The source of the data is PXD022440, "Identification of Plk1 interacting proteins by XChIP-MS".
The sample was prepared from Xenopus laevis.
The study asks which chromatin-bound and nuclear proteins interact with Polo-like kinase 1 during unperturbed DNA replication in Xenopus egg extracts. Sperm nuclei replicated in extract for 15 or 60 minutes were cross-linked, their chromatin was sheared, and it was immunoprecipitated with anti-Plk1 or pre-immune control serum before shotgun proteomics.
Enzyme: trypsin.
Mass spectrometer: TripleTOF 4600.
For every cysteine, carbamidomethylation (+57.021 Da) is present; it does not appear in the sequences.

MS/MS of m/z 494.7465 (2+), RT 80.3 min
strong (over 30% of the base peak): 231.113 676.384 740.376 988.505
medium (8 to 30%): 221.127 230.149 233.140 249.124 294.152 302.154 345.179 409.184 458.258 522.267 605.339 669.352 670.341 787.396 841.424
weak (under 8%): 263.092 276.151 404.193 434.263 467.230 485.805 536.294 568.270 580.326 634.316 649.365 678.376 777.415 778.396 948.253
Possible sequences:
- FTAFLDM[+15.9949]K, 0.99
Chemical formula: C46H69N9O13S
Monoisotopic mass: 987.4736 Da
Precursor mass error: +4.9 ppm
Backbone bonds with an ion: 5 of 7
Measured neutral mass: 987.478 Da
Stretches of unproven order: A3-F4, M7-K8
Fragment annotation:
b2-H2O: 231.113
b2: 249.124
y2: 294.152
b3-H2O: 302.154
y3-CH4SO: 345.179
y3: 409.184
y4: 522.267
b5: 580.326
y5-CH4SO: 605.339
y6: 740.376
y7: 841.424